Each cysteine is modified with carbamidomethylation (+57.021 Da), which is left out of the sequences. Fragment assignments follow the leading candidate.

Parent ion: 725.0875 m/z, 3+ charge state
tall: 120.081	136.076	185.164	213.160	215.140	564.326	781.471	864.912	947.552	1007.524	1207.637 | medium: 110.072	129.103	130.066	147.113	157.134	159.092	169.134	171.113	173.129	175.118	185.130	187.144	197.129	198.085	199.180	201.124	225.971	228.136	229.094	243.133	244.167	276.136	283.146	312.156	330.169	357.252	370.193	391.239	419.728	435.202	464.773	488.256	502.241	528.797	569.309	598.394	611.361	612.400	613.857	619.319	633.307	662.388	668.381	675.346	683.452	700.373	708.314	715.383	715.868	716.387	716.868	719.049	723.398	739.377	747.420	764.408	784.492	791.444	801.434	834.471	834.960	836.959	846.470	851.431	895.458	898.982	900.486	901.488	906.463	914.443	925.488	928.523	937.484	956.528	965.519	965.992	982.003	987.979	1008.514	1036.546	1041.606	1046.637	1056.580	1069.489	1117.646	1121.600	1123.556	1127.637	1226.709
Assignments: y1 = 147.113, y2 = 244.167, y3 = 357.252, y6 = 612.400, y7 = 683.452, y8 = 784.492, y9 = 947.552, y10 = 1046.637, y11 = 1117.646, b5 = 611.361, b6 = 668.381, b7 = 781.471, b7(2+) = 391.239, b8 = 928.523, b8(2+) = 464.773, b9 = 1056.580, b9(2+) = 528.797, b10 = 1127.637, b10(2+) = 564.326, b11 = 1226.709, b11(2+) = 613.857, y1-H2O = 129.103, y16-H2O(2+) = 836.959, b2-NH3(2+) = 120.081, b15-NH3(2+) = 801.434, b17-NH3(2+) = 900.486, b18-H2O(2+) = 956.528, internal-AGV = 228.136, immonium Y = 136.076
Candidates:
#1 RVNLQGIFQAVYTAGVVLPK [0.99]
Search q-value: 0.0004
Measured neutral mass: 2172.241 Da

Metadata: The sample comes from Scophthalmus maximus. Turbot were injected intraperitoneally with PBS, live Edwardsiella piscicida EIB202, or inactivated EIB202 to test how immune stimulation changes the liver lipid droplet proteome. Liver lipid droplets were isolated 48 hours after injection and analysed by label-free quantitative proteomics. Experimental condition: material: liver lipid droplets; time: 48 hours post-injection; treatment: PBS injection (control). Proteins were cut into peptides with trypsin. MS2 spectra: HCD, acquired on Q Exactive HF.